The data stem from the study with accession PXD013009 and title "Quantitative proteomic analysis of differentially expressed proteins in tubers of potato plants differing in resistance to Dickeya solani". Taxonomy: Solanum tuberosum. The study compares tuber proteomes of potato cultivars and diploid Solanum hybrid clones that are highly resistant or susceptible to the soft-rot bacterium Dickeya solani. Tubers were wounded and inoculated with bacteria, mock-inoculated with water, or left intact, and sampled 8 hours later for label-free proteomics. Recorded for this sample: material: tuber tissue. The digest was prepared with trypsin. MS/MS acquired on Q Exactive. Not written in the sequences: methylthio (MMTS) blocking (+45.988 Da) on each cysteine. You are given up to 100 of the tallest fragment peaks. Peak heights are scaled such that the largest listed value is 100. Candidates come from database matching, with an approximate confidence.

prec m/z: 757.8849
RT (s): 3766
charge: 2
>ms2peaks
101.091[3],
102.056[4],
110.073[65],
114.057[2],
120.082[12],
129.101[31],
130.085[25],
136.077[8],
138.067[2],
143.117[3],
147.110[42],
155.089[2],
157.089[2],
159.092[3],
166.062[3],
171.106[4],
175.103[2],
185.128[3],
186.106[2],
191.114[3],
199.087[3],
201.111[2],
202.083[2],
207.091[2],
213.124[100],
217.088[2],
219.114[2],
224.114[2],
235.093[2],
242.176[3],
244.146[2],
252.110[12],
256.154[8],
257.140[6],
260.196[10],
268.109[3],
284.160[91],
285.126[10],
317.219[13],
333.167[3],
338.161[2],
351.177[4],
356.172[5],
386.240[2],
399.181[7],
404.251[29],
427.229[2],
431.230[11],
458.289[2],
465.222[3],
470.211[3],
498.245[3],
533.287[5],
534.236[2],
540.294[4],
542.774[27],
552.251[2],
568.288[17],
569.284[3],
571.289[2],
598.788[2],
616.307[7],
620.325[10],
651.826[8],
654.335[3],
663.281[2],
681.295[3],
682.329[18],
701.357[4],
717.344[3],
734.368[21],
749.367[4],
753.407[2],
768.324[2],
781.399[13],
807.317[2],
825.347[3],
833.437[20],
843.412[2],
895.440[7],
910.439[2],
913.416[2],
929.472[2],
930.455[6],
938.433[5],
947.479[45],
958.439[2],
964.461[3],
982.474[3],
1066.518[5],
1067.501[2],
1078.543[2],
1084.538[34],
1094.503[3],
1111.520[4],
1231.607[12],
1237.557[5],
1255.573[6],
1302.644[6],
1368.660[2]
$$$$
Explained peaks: 147.110 y1 +K, 260.196 y2 +L, 317.219 y3 +G, 404.251 y4 +S, 620.325 y6 +SE, 734.368 y7 +N, 833.437 y8 +V, 947.479 y9 +N, 1084.538 y10 +H, 542.774 y10++, 1231.607 y11 +F, 616.307 y11++, 1302.644 y12 +A, 651.826 y12++, 701.357 y13++ +V, 114.057 b1 +(+42.01)-A, 213.124 b2 +V, 284.160 b3 +A, 431.230 b4 +F, 568.288 b5 +H, 682.329 b6 +N, 781.399 b7 +V, 895.440 b8 +N, 982.474 b9 +S, 1111.520 b10 +E, 1255.573 b12 +SG, 1368.660 b13 +L, 129.101 y1-H2O, 130.085 y1-NH3, 386.240 y4-H2O, 717.344 y7-NH3, 929.472 y9-H2O, 930.455 y9-NH3, 1066.518 y10-H2O, 964.461 b9-H2O, 1237.557 b12-H2O, 185.128 a2, 540.294 a5, 654.335 a6, 753.407 a7, 749.367 parent-NH3++, 202.083 internal NS, 219.114 internal AF, 224.114 internal HN-CO, 252.110 internal HN, 351.177 internal HNV, 356.172 internal AFH, 465.222 internal HNVN, 498.245 internal FHNV, 102.056 immonium E, 110.073 immonium H, 120.082 immonium F
Top hit: (+42.01)-AVAFHNVNSESGLK
Confidence in the match: firm, 99%
Molecular formula: C66H103N19O22 | Calculated monoisotopic mass: 1513.7525 Da | Precursor mass error: +1.8 ppm | Matched intensity: 84% | Stretches of unproven order: none